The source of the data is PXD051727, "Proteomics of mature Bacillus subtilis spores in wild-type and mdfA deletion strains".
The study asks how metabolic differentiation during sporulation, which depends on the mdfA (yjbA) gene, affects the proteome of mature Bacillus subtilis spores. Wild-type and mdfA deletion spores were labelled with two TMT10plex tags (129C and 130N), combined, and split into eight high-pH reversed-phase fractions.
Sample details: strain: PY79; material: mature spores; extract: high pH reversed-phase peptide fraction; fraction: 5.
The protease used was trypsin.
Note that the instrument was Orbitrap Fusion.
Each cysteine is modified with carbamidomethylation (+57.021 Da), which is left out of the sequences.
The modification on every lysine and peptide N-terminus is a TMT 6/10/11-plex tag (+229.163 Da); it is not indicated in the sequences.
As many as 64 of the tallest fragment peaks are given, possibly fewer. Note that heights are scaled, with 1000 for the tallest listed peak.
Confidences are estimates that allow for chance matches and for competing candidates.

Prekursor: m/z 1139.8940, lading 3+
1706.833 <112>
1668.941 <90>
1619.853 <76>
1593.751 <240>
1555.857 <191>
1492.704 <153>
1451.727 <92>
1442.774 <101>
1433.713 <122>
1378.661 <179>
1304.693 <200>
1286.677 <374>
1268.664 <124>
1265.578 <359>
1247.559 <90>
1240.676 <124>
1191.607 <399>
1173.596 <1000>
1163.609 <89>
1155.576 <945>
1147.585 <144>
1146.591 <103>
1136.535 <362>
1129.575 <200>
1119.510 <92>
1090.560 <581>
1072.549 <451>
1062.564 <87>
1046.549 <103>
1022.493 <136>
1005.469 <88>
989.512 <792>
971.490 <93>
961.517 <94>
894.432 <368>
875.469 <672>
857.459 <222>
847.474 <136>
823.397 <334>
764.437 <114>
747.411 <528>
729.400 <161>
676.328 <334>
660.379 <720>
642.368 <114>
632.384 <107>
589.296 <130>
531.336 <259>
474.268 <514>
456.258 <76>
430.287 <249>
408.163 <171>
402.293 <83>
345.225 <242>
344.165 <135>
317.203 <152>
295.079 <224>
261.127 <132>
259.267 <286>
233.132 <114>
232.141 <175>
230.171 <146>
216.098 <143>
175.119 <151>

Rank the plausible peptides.
1) SITESQNTTLM[+15.9949]M[+15.9949]IITNLENQAFSDELGR 99%

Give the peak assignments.
175.12 is y1, 216.10 is int(SQ), 230.17 is whole tag, 232.14 is y2, 233.13 is int(LM[+15.9949]-CO), 261.13 is int(LM[+15.9949]), 295.08 is int(M[+15.9949]M[+15.9949]), 317.20 is b1, 345.23 is y3, 402.29 is a2, 408.16 is int(LM[+15.9949]M[+15.9949]), 430.29 is b2, 456.26 is y4-H2O, 474.27 is y4, 531.34 is b3, 589.30 is y5, 632.38 is a4, 642.37 is b4-H2O, 660.38 is b4, 676.33 is y6, 729.40 is b5-H2O, 747.41 is b5, 823.40 is y7, 847.47 is a6, 857.46 is b6-H2O, 875.47 is b6, 894.43 is y8, 961.52 is a7, 989.51 is b7, 1005.47 is y9-NH3, 1022.49 is y9, 1062.56 is a8, 1072.55 is b8-H2O, 1090.56 is b8, 1119.51 is y10-NH3, 1136.54 is y10, 1163.61 is a9, 1173.60 is b9-H2O, 1191.61 is b9, 1247.56 is y11-H2O, 1265.58 is y11, 1286.68 is b10-H2O, 1304.69 is b10, 1378.66 is y12, 1433.71 is b11-H2O, 1451.73 is b11, 1492.70 is y13, 1593.75 is y14, 1706.83 is y15

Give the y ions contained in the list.
y1, y2, y3, y4, y5, y6, y7, y8, y9, y10, y11, y12, y13, y14 and y15.